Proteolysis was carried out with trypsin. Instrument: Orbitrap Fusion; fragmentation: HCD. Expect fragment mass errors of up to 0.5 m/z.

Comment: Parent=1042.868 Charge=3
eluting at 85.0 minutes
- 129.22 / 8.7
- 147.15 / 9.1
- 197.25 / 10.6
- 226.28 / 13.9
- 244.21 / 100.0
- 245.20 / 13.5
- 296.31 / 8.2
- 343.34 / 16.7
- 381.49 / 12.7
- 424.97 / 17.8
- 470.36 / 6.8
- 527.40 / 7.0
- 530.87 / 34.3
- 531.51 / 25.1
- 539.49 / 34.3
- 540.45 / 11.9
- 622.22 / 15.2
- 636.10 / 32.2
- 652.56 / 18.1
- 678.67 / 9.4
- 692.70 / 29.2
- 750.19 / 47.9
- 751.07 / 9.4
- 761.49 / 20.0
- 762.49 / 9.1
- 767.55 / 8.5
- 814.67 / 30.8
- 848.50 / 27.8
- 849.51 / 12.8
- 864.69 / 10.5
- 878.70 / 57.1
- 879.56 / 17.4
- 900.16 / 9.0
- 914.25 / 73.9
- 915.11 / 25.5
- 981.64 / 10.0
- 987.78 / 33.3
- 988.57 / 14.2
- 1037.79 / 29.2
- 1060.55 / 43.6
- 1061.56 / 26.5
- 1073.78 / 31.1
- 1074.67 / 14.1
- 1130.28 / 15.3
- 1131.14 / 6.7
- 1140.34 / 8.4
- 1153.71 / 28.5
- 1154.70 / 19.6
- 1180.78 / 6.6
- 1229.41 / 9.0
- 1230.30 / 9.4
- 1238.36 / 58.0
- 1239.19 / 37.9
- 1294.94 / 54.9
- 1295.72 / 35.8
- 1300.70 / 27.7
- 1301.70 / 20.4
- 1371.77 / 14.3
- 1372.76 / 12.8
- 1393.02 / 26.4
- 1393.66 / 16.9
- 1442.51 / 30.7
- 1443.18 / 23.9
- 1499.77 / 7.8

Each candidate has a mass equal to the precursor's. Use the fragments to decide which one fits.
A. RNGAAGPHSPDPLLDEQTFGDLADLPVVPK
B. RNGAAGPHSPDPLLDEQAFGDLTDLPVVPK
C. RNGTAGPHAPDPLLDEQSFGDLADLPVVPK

Final answer: B, RNGAAGPHSPDPLLDEQAFGDLTDLPVVPK.

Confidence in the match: 99%
Peak annotations: y1 at 147.15, y2 at 244.21, y3 at 343.34, y5 at 539.49, y6 at 652.56, y7 at 767.55, y9 at 981.64, y11 at 1153.71, y13 at 1371.77, y14 at 1499.77, y21++ at 1140.34, b5 at 470.36, b6 at 527.40, b8 at 761.49, b8++ at 381.49, b9 at 848.50, b9++ at 424.97, b11 at 1060.55, b11++ at 530.87, b13++ at 636.10, b14++ at 692.70, b15++ at 750.19, b16++ at 814.67, b17++ at 878.70, b18++ at 914.25, b19++ at 987.78, b21++ at 1073.78, b22++ at 1130.28, b23++ at 1180.78, b24++ at 1238.36, b25++ at 1294.94, b27++ at 1393.02, b28++ at 1442.51, y2-H2O at 226.28, a1 or y1-H2O at 129.22, y12 or y24++ at 1300.70, y5 isotope at 540.45, b8 isotope at 762.49, b9 isotope at 849.51, b11 isotope at 1061.56, y11 isotope at 1154.70, y13 isotope at 1372.76